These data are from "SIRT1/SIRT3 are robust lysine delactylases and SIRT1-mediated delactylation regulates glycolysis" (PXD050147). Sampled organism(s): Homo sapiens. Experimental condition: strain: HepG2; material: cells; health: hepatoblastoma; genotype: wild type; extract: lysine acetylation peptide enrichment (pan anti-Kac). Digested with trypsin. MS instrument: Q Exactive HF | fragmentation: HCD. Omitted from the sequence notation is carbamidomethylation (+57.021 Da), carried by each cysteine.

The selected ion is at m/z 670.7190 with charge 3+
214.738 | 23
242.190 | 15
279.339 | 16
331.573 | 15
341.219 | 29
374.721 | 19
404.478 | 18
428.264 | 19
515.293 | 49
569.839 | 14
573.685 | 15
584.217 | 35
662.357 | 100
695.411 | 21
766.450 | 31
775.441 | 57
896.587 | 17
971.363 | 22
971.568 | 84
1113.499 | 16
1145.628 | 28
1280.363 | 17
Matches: {"K[Acetyl]GLPLGSAVSSPVLFSPVGR": "strong"}
Modifications: acetylation on K1
Molecular formula: C92H152N24O26
Calculated monoisotopic mass: 2009.1310 Da
Mass error: +2.1 ppm
Matched intensity: 66%
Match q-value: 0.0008
Organism: Homo sapiens
Neutral mass: 2009.135 Da
Fragment assignments: 341.219 -> b(3), 374.721 -> b(8)-H2O²⁺, 428.264 -> y(4), 515.293 -> y(5), 662.357 -> y(6), 695.411 -> b(7), 766.450 -> b(8), 775.441 -> y(7), 971.568 -> y(9), 1145.628 -> y(11)